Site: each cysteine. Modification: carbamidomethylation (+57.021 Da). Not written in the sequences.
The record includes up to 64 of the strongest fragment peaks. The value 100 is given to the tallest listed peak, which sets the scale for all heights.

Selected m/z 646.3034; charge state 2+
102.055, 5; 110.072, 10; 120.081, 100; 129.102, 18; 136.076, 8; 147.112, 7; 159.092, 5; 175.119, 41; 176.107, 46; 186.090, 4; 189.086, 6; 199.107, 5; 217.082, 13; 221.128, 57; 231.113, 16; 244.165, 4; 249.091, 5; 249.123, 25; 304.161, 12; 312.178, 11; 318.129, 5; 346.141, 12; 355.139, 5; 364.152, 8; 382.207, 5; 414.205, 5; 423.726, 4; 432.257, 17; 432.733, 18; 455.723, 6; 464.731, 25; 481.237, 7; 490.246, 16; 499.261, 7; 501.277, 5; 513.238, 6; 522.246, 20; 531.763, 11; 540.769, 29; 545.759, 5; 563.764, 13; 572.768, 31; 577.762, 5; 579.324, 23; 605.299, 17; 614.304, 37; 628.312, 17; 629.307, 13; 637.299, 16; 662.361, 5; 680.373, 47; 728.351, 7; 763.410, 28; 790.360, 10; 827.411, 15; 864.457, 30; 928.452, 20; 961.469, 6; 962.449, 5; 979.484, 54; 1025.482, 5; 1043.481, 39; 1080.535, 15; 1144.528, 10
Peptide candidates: {"FTDTM[Oxidation]TFKER": "secure, 99%"}
Modified residues: oxidation on M5; Theoretical neutral mass: 1290.5914 Da; Source protein: UDP-glucuronosyltransferase 1A7 (Ugt1a7, Q6ZQM8)
Annotation: {"175.119": "y1", "304.161": "y2", "432.257": "y3", "579.324": "y4", "680.373": "y5", "827.411": "y6", "414.205": "y6^2", "928.452": "y7", "464.731": "y7^2", "1043.481": "y8", "522.246": "y8^2", "1144.528": "y9", "572.768": "y9^2", "249.123": "b2", "364.152": "b3", "662.361": "y5-H2O", "763.410": "y6-CH4SO", "382.207": "y6-CH4SO^2", "864.457": "y7-CH4SO", "432.733": "y7-CH4SO^2", "455.723": "y7-H2O^2", "979.484": "y8-CH4SO", "1025.482": "y8-H2O", "490.246": "y8-CH4SO^2", "513.238": "y8-H2O^2", "1080.535": "y9-CH4SO", "540.769": "y9-CH4SO^2", "563.764": "y9-H2O^2", "231.113": "b2-H2O", "346.141": "b3-H2O", "221.128": "a2", "614.304": "precursor-CH4SO^2", "637.299": "precursor-H2O^2", "189.086": "TD-CO internal", "217.082": "TD internal", "249.091": "TM[Oxidation] internal", "318.129": "TDT internal", "102.055": "immonium E", "120.081": "immonium F"}

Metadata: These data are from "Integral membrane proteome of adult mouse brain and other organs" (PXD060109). Origin (species): Mus musculus. Experimental condition: genotype: wild type; material: kidney; extract: integral membrane fraction (carbonate-extracted); time: adult. Protein digestion was performed with trypsin.